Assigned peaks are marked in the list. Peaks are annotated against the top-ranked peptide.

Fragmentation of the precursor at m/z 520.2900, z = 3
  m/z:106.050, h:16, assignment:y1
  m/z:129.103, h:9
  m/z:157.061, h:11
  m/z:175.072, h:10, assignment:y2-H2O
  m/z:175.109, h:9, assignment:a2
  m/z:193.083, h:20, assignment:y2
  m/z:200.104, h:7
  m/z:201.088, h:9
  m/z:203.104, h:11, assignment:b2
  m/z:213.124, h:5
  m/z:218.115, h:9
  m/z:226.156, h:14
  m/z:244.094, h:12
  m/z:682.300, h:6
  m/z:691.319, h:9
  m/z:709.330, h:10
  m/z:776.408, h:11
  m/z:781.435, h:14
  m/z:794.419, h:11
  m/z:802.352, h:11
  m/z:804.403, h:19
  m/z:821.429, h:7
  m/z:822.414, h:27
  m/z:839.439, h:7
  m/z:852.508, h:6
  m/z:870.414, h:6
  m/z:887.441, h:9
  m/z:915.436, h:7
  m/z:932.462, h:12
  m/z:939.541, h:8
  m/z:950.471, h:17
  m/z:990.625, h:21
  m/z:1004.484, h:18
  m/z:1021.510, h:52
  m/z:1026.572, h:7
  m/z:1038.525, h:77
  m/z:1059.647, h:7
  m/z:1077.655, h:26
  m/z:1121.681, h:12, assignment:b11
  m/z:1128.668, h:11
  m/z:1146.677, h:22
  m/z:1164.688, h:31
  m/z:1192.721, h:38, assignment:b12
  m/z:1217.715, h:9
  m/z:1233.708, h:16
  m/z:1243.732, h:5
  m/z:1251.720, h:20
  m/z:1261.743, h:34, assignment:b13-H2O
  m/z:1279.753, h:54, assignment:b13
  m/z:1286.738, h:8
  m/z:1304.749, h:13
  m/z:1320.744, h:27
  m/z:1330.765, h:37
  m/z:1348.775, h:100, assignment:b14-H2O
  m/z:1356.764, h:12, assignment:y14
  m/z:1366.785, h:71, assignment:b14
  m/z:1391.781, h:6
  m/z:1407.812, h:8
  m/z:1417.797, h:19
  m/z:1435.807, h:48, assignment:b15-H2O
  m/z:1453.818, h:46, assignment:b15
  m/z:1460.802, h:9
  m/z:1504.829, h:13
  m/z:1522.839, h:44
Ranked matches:
  TTPKPKRAAVAASSSS: 0.90
Monoisotopic mass: 1557.8475 Da
Precursor mass error: +0.4 ppm
Intensity explained: 38%
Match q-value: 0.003
Source protein: Large ribosomal subunit protein eL37 (RPL37, P61927)
Protein positions: 82-97
Taxon: Homo sapiens
Observed mass: 1557.848 Da

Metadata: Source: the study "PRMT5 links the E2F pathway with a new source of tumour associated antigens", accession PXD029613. Source species: Homo sapiens. The spectra come from peptides that were not subjected to protease digestion. Data were collected on Orbitrap Fusion Lumos.